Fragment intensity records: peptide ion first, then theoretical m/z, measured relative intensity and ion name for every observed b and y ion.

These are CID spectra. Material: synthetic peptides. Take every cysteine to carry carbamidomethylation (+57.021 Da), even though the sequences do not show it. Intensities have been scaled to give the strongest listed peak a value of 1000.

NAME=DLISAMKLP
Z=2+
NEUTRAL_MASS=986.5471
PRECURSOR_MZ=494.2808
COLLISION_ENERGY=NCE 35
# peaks
  (229.118 265) <b2>
  (229.155 265) <y2>
  (280.167 12) <y5++>
  (342.202 139) <b3>
  (357.250 67) <y3>
  (380.207 118) <b7++>
  (380.225 118) <y7++>
  (429.234 77) <b4>
  (436.749 258) <b8++>
  (436.767 258) <y8++>
  (488.290 292) <y4>
  (500.271 10) <b5>
  (559.327 74) <y5>
  (631.312 71) <b6>
  (646.359 263) <y6>
  (759.407 233) <b7>
  (759.443 233) <y7>
  (872.491 1000) <b8>
  (872.527 1000) <y8>

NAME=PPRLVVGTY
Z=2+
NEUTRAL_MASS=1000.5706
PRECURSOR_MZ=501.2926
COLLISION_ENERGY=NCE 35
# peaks
  (182.081 554) <y1>
  (195.113 16) <b2>
  (232.653 9) <b4++>
  (282.187 67) <b5++>
  (283.129 329) <y2>
  (331.721 304) <b6++>
  (340.150 115) <y3>
  (351.214 60) <b3>
  (360.232 104) <b7++>
  (404.240 12) <y7++>
  (410.756 688) <b8++>
  (439.219 105) <y4>
  (452.766 121) <y8++>
  (464.298 70) <b4>
  (538.287 16) <y5>
  (563.366 667) <b5>
  (651.371 23) <y6>
  (662.435 1000) <b6>
  (719.456 548) <b7>
  (807.472 53) <y7>
  (820.504 543) <b8>
  (904.525 371) <y8>

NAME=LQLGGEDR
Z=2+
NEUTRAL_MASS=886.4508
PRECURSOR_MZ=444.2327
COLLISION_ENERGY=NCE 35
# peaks
  (175.119 12) <y1>
  (238.609 1) <y4++>
  (242.150 485) <b2>
  (267.119 2) <y5++>
  (290.146 27) <y2>
  (323.661 7) <y6++>
  (355.234 161) <b3>
  (387.691 48) <y7++>
  (412.255 22) <b4>
  (419.188 8) <y3>
  (469.277 5) <b5>
  (476.210 45) <y4>
  (533.231 395) <y5>
  (598.320 13) <b6>
  (646.315 1000) <y6>
  (713.346 11) <b7>
  (774.374 12) <y7>

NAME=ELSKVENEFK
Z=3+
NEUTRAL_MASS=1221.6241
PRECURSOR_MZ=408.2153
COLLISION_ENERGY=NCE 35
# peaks
  (147.113 28) <y1>
  (212.116 7) <y3++>
  (243.134 9) <b2>
  (269.137 77) <y4++>
  (279.168 3) <b5++>
  (294.181 103) <y2>
  (330.166 6) <b3>
  (333.658 80) <y5++>
  (383.193 673) <y6++>
  (423.224 58) <y3>
  (447.240 337) <y7++>
  (458.261 4) <b4>
  (465.232 14) <b8++>
  (490.756 1000) <y8++>
  (537.267 615) <y4>
  (547.298 10) <y9++>
  (557.329 4) <b5>
  (666.309 99) <y5>
  (686.372 4) <b6>
  (765.378 8) <y6>
  (893.473 1) <y7>
  (929.457 1) <b8>

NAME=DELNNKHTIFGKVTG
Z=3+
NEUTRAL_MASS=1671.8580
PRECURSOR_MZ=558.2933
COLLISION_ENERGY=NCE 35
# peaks
  (177.087 131) <y2>
  (231.140 20) <y5++>
  (245.077 418) <b2>
  (276.155 49) <y3>
  (304.674 22) <y6++>
  (357.674 47) <b6++>
  (358.161 118) <b3>
  (361.216 30) <y7++>
  (404.250 110) <y4>
  (411.740 88) <y8++>
  (426.204 224) <b7++>
  (461.272 252) <y5>
  (476.728 677) <b8++>
  (480.269 160) <y9++>
  (533.270 756) <b9++>
  (544.317 119) <y10++>
  (586.247 62) <b5>
  (601.338 109) <y11++>
  (606.804 95) <b10++>
  (608.340 1000) <y6>
  (635.315 105) <b11++>
  (658.359 441) <y12++>
  (699.362 373) <b12++>
  (714.902 715) <y13++>
  (721.424 329) <y7>
  (748.896 333) <b13++>
  (779.423 27) <y14++>
  (799.420 57) <b14++>
  (822.472 173) <y8>
  (851.401 31) <b7>
  (952.448 30) <b8>
  (959.531 28) <y9>
  (1065.532 13) <b9>
  (1087.626 2) <y10>
  (1201.669 1) <y11>
  (1212.601 4) <b10>
  (1269.622 5) <b11>
  (1315.712 1) <y12>

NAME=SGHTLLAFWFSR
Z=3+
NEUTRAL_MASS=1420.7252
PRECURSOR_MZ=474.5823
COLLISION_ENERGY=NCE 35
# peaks
  (175.119 18) <y1>
  (192.087 5) <b4++>
  (205.113 8) <y3++>
  (262.151 147) <y2>
  (282.120 9) <b3>
  (298.153 432) <y4++>
  (305.171 24) <b6++>
  (340.690 104) <b7++>
  (371.687 754) <y5++>
  (383.167 10) <b4>
  (407.206 125) <y6++>
  (409.219 1000) <y3>
  (414.224 760) <b8++>
  (463.748 37) <y7++>
  (496.251 27) <b5>
  (507.264 882) <b9++>
  (520.290 2) <y8++>
  (570.814 7) <y9++>
  (580.798 215) <b10++>
  (595.299 781) <y4>
  (609.336 122) <b6>
  (624.314 45) <b11++>
  (639.343 5) <y10++>
  (667.854 1) <y11++>
  (680.373 436) <b7>
  (742.367 170) <y5>
  (813.404 33) <y6>
  (827.441 347) <b8>
  (926.488 1) <y7>
  (1013.520 22) <b9>